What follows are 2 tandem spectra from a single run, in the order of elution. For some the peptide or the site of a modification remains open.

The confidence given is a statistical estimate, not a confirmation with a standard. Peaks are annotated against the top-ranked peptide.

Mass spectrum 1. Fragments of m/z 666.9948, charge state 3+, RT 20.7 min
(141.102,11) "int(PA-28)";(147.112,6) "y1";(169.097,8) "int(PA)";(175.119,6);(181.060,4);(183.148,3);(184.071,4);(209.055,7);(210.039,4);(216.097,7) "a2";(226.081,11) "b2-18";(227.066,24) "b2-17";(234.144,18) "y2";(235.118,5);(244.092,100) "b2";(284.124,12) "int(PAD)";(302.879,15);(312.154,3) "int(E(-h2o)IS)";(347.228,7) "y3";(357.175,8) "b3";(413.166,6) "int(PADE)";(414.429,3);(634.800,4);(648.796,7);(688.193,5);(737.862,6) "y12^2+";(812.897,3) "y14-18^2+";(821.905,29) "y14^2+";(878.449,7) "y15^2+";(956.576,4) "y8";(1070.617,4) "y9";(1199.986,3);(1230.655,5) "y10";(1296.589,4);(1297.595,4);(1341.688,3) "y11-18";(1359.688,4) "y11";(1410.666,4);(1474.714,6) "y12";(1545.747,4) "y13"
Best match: DQLPADEC(cam)NKLKEE(-h2o)ISK
Confidence: toss-up, 40%
Alternative assignments: DQLPADEC(cam)NKLKE(-h2o)EISK, toss-up, 40%
Neutral mass: 1997.963 Da

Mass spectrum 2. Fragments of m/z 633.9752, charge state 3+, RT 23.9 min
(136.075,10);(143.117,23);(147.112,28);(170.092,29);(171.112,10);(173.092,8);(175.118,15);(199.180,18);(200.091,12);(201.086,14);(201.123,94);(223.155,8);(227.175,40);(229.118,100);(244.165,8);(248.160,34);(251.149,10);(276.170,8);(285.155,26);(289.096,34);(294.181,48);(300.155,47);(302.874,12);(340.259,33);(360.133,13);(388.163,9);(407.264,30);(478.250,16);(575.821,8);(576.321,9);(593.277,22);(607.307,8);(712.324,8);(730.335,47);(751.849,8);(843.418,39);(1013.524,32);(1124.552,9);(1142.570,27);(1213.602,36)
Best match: no confident match
Neutral mass: 1898.904 Da

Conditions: Sample origin: Mus musculus. Heart lysates in RIPA buffer immunoprecipitated with anti-DBT, anti-MCCA or IgG on protein G beads; tryptic peptides analysed label-free by nanoLC C18 on Q Exactive HF, positive ESI, data-dependent acquisition. Recorded for this sample: genotype: wild type; treatment: IgG control pull-down. Cleavage enzyme: trypsin. Fragmentation type: HCD.